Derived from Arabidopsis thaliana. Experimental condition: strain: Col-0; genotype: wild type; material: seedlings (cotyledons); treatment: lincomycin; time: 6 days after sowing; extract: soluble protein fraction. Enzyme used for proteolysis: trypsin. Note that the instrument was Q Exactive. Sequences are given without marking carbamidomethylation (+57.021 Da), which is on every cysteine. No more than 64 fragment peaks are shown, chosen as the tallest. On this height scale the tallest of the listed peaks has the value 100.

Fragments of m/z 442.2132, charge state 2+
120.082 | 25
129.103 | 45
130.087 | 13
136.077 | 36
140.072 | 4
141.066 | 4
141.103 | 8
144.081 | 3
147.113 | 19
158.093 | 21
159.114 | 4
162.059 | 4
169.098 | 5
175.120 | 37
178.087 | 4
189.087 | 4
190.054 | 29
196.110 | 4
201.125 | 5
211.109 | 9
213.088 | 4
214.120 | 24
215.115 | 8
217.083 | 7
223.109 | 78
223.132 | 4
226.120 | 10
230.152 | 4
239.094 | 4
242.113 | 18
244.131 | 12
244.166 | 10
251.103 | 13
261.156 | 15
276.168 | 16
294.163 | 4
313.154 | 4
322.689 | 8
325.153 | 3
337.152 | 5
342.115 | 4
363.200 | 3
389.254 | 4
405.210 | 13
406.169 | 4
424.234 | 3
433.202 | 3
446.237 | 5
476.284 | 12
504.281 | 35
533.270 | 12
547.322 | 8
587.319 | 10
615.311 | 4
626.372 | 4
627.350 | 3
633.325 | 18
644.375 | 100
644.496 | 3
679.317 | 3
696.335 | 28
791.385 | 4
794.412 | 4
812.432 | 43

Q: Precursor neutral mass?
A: 882.412 Da; that is (m/z − 1.00728) times 2.

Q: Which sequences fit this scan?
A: SYEVGSNK
Reliability: firm

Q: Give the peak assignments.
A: 147.113 y1+, 261.156 y2+, 405.210 y4+, 504.281 y5+, 633.325 y6+, 251.103 b2+, 129.103 y1-H2O+, 130.087 y1-NH3+, 244.131 y2-NH3+, 615.311 y6-H2O+, 223.109 a2+, 433.202 p-H2O++, 136.077 imm Y

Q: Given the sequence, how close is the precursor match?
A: The expected m/z is 442.2114, making the error +4.0 ppm.